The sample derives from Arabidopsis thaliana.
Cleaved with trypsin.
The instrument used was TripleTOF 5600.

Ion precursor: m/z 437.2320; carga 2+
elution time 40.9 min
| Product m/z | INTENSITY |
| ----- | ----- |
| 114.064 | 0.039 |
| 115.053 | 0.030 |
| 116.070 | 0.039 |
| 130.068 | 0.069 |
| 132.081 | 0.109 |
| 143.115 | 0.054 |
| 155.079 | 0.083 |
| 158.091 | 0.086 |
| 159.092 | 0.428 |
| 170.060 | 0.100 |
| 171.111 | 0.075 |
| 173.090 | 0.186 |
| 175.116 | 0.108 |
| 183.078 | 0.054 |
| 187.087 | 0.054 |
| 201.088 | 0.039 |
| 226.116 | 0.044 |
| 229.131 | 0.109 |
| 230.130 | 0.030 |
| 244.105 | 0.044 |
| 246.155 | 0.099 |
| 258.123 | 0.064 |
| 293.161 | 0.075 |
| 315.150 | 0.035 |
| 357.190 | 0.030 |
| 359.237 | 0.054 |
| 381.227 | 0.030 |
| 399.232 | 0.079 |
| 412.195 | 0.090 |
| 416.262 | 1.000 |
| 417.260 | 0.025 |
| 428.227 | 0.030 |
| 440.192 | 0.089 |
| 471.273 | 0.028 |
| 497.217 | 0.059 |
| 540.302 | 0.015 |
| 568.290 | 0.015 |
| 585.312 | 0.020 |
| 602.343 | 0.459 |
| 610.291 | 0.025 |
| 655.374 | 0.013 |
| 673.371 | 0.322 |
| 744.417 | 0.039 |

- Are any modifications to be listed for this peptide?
  Negative.

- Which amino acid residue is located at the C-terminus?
  Arginine, symbol R.

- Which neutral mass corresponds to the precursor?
  872.449 Da, the result of (m/z minus 1.00728) times 2.

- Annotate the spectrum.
  y1-NH3 158.09
imm(W) 159.09
int GL 171.11
a2 173.09
y1 175.12
b2-H2O 183.08
b2 201.09
y2-NH3 229.13
int AW-CO 230.13
y2 246.16
int AW 258.12
y5-NH3++ 293.16
int WGL 357.19
y3 359.24
y4-NH3 399.23
y4 416.26
parent-H2O++ 428.23
b4-H2O 440.19
b5-H2O 497.22
y5-NH3 585.31
y5 602.34
b6-H2O 610.29
y6 673.37
y7 744.42

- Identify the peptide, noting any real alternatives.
    EAAWGLAR, probability 99%

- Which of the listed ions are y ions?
  y1, y2, y3, y4, y5, y6 and y7.

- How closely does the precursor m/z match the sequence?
  Error -1.1 ppm vs. calculated m/z 437.2325.

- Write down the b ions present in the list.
  b2.

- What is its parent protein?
  Fructose-bisphosphate aldolase 1, chloroplastic (FBA1, Q9SJU4), residues 204 to 211 (shared; other genes: 5).